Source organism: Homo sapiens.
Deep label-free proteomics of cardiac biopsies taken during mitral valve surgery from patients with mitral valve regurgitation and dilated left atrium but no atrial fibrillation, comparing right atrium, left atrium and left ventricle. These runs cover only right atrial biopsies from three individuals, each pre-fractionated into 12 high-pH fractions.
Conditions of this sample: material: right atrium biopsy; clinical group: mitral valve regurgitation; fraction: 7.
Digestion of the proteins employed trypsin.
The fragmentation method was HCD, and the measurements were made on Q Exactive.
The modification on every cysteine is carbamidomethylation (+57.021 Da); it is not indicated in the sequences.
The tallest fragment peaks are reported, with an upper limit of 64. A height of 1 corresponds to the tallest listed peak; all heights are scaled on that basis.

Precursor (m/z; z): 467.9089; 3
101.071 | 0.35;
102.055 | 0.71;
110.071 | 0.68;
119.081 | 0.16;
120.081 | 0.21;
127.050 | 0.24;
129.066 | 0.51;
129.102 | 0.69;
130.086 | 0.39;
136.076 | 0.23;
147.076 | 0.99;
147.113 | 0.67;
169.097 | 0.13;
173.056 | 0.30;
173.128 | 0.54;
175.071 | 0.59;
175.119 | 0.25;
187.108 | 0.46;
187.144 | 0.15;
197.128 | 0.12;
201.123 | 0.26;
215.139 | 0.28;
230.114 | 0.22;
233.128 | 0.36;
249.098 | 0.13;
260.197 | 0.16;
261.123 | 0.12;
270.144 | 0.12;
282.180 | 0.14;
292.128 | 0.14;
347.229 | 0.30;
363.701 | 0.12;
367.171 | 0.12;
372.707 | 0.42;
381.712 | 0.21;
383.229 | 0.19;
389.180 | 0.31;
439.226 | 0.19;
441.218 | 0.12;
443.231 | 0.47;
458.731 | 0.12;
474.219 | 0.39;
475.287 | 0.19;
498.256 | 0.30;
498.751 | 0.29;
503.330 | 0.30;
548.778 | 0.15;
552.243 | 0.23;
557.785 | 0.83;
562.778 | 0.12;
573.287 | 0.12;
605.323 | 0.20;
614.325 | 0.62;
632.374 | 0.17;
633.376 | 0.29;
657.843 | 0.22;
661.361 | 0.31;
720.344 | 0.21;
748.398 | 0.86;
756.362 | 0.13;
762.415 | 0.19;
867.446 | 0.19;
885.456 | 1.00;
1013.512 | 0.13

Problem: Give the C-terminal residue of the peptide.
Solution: Lysine, K.

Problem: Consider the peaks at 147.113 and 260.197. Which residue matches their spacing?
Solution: Peak-to-peak difference 113.084; matches leucine or isoleucine (L/I), residue mass 113.084.

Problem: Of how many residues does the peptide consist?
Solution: 12 residues.

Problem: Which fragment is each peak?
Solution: 147.113 y1 +K, 260.197 y2 +L, 347.229 y3 +S, 475.287 y4 +Q, 661.361 y5 +W, 748.398 y6 +S, 885.456 y7 +H, 443.231 y7++, 1013.512 y8 +Q, 557.785 y9++ +T, 614.325 y10++ +L, 657.843 y11++ +S, 175.071 b2 +SS, 129.102 y1-H2O, 130.086 y1-NH3, 867.446 y7-H2O, 498.256 y8-H2O++, 498.751 y8-NH3++, 548.778 y9-H2O++, 605.323 y10-H2O++, 270.144 b3-H2O, 147.076 a2, 173.128 int SL-CO, 187.144 int LT-CO, 197.128 int LT-H2O, 201.123 int SL, 215.139 int LT, 230.114 int TQ, 367.171 int TQH, 101.071 Q immonium, 110.071 H immonium

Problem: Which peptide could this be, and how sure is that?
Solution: SSLTQHSWQSLK (0.99)

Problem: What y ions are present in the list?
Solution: y1, y2, y3, y4, y5, y6, y7, y8, y9, y10 and y11.

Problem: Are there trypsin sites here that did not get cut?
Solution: Missed sites: 0.

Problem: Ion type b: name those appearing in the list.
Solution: b2.

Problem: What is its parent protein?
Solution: Telomeric repeat-binding factor 2-interacting protein 1 (TERF2IP, Q9NYB0), residues 170 to 181.